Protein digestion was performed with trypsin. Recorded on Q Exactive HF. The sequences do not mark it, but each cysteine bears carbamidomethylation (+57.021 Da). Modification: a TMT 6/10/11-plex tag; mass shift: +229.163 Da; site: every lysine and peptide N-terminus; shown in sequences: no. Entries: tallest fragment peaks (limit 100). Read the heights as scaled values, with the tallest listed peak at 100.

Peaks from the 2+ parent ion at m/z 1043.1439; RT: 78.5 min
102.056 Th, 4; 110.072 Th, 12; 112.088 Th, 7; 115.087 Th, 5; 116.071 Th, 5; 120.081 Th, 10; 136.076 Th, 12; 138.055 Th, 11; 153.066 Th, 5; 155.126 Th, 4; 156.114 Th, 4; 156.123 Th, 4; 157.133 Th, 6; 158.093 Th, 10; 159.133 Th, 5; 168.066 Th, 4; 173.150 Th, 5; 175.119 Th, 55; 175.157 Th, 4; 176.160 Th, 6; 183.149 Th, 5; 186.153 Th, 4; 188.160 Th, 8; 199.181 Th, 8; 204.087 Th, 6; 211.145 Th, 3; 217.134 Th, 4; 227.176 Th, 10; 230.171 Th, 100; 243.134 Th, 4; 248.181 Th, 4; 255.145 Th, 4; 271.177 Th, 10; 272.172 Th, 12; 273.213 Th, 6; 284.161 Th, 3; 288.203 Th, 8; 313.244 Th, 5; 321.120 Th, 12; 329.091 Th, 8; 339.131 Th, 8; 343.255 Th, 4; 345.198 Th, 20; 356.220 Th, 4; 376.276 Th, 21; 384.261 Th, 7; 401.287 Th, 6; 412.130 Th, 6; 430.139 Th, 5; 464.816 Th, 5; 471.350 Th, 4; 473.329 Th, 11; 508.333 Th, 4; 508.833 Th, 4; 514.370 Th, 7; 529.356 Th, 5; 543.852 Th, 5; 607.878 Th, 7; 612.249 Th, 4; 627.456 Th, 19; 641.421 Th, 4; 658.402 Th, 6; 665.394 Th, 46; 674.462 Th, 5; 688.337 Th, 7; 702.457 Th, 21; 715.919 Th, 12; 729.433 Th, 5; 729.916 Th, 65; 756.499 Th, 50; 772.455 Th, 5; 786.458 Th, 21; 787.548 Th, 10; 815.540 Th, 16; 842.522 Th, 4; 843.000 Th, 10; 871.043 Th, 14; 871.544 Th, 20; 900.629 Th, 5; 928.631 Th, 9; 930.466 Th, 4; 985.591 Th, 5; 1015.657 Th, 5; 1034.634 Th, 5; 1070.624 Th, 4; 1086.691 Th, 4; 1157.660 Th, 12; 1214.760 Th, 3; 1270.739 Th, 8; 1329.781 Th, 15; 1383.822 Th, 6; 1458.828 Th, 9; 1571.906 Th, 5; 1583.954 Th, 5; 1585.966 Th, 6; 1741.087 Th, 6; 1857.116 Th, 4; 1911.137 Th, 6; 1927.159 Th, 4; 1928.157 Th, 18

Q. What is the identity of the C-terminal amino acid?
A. R = arginine.

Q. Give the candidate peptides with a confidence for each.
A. DKLLSAQDEILLLR
P(correct): 99%

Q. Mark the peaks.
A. cleaved tag = 230.171 | b9^2 = 729.916 | y1 = 175.119 | y6 = 756.499 | b8^2 = 665.394 | b2 = 702.457 | b10^2 = 786.458 | y13^2 M+1 = 871.544 | b1 = 345.198 | y5 = 627.456 | b3 = 815.540 | b8 = 1329.781 | y13^2 = 871.043 | y10 = 1157.660 | y2-NH3 = 271.177 | internal LL = 227.176 | y1-NH3 = 158.093 | a3 = 787.548 | b11^2 = 843.000 | b4 = 928.631 | b9 = 1458.828 | internal LL-CO = 199.181 | y11 = 1270.739 | y2 = 288.203 | b7^2 = 607.878 | y3-NH3 = 384.261 | Imm-R-NH3 = 112.088 | y4 = 514.370 | y3 = 401.287 | y12 = 1383.822 | y13 = 1741.087 | a2 = 674.462 | p-NH3^2 = 1034.634 | b10 = 1571.906 | b5 = 1015.657 | a4 = 900.629 | internal EIL = 356.220 | y9 = 1070.624 | Imm-E = 102.056 | internal EI = 243.134 | b6 = 1086.691 | internal KL = 471.350 | b7 = 1214.760

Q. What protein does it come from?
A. Sarcolemmal membrane-associated protein (Slmap, Q3URD3), residues 592 to 605.

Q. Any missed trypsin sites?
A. The sequence shows 1: after K2.